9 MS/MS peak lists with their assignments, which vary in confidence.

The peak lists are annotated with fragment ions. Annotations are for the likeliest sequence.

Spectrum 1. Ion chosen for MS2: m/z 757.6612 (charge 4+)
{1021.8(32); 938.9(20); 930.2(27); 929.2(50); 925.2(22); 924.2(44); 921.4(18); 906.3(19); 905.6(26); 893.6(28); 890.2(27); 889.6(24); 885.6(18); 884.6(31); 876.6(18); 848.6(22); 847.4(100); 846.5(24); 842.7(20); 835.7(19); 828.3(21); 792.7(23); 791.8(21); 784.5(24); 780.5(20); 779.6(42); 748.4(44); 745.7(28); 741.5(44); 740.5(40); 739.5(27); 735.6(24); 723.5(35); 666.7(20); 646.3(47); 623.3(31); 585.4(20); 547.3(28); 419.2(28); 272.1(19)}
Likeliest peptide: none found
Measured neutral mass: 3026.616 Da

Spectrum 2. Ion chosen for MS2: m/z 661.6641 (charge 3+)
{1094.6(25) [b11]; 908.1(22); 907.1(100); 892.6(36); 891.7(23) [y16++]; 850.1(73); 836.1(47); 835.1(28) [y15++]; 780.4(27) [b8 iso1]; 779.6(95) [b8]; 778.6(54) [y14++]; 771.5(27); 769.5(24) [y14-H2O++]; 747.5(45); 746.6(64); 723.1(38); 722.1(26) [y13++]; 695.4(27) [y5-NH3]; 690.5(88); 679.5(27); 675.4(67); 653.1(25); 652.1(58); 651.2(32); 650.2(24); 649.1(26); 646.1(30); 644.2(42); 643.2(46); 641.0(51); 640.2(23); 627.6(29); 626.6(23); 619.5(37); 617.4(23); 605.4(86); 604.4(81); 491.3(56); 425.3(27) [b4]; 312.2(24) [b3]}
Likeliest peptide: TPLIISGPAEDSSDMYRK picked at isotope +3 (confidence 65%); alternatively TPLIISGPAEDSSEM(ox)YKK picked at isotope +1 (confidence 25%); alternatively AVNPNIRDDELAAIDSNR (confidence 5%)
Different peptides fit this precursor.
Measured neutral mass: 1981.970 Da (M+3 peak)

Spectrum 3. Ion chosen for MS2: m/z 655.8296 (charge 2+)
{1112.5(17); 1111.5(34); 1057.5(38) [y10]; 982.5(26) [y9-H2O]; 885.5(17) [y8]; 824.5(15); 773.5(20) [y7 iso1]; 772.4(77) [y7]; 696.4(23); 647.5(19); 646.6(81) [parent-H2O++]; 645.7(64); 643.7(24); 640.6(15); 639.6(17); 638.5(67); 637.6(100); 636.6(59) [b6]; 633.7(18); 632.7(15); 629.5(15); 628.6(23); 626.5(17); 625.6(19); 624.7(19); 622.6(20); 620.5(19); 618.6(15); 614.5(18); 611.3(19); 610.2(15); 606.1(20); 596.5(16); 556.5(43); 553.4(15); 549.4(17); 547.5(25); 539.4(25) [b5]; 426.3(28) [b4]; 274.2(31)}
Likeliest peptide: (+26)-VQGDIPDNADLK (confidence 35%); alternatively VVEGTQFEC(cam)LK picked at isotope +1 (confidence 10%)
Different peptides fit this precursor.
Measured neutral mass: 1309.645 Da

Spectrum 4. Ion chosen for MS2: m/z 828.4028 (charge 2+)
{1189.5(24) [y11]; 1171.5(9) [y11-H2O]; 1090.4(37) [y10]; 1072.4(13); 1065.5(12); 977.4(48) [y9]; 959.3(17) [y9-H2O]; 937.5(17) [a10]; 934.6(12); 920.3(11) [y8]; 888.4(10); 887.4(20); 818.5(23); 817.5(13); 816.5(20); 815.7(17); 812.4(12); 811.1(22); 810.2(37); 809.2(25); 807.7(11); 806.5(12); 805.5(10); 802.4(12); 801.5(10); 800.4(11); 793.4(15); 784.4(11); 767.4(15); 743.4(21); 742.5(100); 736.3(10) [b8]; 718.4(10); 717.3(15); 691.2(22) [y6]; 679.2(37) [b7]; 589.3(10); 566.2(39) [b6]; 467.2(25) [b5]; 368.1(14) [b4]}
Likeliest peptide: GNN(-nh3)VVVLGTQWGDEGK (confidence 30%); alternatively GN(-nh3)NVVVLGTQWGDEGK (confidence 10%)
The peaks do not settle the modification site.
Measured neutral mass: 1654.791 Da

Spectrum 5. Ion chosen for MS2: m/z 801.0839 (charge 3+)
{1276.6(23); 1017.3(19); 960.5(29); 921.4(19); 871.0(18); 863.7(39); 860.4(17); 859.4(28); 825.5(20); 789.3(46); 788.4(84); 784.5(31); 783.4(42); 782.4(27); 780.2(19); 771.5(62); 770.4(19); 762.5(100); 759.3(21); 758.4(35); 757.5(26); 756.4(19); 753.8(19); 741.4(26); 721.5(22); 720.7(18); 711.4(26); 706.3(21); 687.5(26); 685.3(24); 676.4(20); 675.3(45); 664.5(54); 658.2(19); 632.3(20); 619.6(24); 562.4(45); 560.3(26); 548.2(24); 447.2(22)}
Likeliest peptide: not identified
Measured neutral mass: 2400.230 Da

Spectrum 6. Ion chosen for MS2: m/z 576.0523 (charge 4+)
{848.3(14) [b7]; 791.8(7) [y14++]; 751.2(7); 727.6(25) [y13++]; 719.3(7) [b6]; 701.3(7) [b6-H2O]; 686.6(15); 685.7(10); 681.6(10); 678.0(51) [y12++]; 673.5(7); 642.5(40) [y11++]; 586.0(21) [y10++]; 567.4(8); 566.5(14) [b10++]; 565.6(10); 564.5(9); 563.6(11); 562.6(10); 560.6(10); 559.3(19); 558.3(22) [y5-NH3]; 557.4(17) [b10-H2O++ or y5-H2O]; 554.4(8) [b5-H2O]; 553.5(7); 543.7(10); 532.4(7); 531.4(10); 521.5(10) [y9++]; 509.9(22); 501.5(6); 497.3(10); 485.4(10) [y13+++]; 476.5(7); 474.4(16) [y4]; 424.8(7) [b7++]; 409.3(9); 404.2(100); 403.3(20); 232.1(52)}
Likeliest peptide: (ac)-SELEAFEVALENVRPTVEVK (confidence 30%)
Measured neutral mass: 2300.180 Da

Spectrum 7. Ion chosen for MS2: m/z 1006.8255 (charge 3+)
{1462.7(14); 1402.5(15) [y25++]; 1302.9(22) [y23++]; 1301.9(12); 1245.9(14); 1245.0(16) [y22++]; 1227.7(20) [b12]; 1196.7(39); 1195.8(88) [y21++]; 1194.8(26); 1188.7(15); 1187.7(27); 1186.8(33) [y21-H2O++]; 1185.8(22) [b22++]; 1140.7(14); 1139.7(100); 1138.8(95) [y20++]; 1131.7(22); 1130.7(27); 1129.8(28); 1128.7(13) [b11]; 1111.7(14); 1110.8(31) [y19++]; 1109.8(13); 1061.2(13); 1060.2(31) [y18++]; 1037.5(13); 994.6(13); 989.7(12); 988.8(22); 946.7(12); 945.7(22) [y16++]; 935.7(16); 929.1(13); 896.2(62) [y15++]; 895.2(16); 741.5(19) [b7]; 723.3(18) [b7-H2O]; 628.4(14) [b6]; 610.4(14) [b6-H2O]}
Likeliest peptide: TLAQDVLGTTQVPYGEETFDFGKPFEK picked at isotope +1 (confidence 90%)
Molecular formula: C138H205N31O45
Monoisotopic mass: 3016.4706 Da
Share of listed intensity explained: 52%
Bond coverage: 10 of 26
Measured neutral mass: 3017.455 Da (M+1 peak)
Stretches of unproven order: T1-L2, A3-Q4, T10-Q11, P13-G22, K23-K27

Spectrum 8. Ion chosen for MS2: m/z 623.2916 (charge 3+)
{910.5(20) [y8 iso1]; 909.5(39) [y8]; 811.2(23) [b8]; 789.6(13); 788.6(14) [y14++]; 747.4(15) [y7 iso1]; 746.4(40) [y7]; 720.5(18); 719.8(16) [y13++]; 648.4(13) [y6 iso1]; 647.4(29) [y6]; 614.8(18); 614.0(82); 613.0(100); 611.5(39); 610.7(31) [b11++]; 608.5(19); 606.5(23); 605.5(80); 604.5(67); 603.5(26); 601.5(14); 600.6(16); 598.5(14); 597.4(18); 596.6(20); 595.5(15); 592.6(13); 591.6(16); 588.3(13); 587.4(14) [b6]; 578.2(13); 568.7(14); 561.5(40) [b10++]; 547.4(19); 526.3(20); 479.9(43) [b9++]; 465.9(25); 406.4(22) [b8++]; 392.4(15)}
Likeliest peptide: YGAHGTSHFYVTQEAAK picked at isotope +1 (confidence 85%)
Molecular formula: C84H119N23O26
Monoisotopic mass: 1865.8697 Da
Share of listed intensity explained: 33%
Bond coverage: 7 of 16
Measured neutral mass: 1866.853 Da (M+1 peak)
Stretches of unproven order: Y1-A3, G5-T6, S7-H8, T12-K17

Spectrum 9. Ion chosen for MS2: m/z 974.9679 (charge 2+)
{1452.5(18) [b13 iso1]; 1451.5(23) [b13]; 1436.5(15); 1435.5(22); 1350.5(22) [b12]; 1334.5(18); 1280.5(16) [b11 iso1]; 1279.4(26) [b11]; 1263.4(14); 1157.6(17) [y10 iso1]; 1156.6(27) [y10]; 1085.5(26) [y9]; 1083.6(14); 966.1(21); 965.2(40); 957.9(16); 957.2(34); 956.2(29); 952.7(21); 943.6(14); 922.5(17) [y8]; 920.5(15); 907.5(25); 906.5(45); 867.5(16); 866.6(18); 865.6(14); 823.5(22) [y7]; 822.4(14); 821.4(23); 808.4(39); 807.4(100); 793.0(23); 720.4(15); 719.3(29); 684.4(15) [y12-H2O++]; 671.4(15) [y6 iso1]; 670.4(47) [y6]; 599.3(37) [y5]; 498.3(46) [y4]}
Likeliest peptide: SEFAENDAYVH(ox)ATPLIR (confidence 60%)
Measured neutral mass: 1947.921 Da

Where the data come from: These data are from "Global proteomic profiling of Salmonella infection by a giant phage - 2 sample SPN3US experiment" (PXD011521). Proteolysis: trypsin. The instrument was LTQ Orbitrap Velos. Fragment m/z values are accurate only to about 0.5.